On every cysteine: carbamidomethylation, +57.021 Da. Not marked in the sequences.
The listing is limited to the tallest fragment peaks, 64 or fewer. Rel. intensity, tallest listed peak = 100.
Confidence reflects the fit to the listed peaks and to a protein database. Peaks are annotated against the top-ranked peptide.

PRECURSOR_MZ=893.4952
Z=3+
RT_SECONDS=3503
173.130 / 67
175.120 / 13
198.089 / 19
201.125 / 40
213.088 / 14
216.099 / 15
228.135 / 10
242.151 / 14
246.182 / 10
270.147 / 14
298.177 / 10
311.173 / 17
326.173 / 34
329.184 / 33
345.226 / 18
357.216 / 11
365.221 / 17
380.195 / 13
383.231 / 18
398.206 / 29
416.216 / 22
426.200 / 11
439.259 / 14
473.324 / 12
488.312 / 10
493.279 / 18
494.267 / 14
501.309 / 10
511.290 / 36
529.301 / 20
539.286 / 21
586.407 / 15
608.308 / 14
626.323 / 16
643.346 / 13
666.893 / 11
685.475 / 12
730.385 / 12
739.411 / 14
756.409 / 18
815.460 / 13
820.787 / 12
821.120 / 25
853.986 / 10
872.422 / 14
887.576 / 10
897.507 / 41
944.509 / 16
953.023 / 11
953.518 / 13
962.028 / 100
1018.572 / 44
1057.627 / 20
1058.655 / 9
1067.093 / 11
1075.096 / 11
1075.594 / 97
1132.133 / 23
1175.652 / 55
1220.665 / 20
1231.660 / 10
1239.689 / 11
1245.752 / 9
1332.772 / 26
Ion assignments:
ion	m/z
y1	175.120
y3	345.226
y4	473.324
y5	586.407
y6	685.475
y12	1245.752
y13	1332.772
y13²⁺	666.893
y16²⁺	853.986
y17²⁺	897.507
y18²⁺	962.028
y19²⁺	1018.572
y20²⁺	1075.594
y21²⁺	1132.133
y22²⁺	1175.652
y23²⁺	1239.689
b2	201.125
b3	329.184
b4	416.216
b5	529.301
b6	643.346
y18-H2O²⁺	953.023
y18-NH3²⁺	953.518
b3-H2O	311.173
b4-H2O	398.206
b5-H2O	511.290
b6-NH3	626.323
a2	173.130
a5	501.309
int QS-H2O	198.089
int QS	216.099
int LN	228.135
int LQ	242.151
Interpretation: SLQSLNIESNFISSTGLMAVLKAVR (prob. 99%)
PTMs: none
Bond coverage: 15 of 24

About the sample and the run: Taxon: Homo sapiens. Enzymatic digestion was performed using trypsin. Fragmentation method: HCD.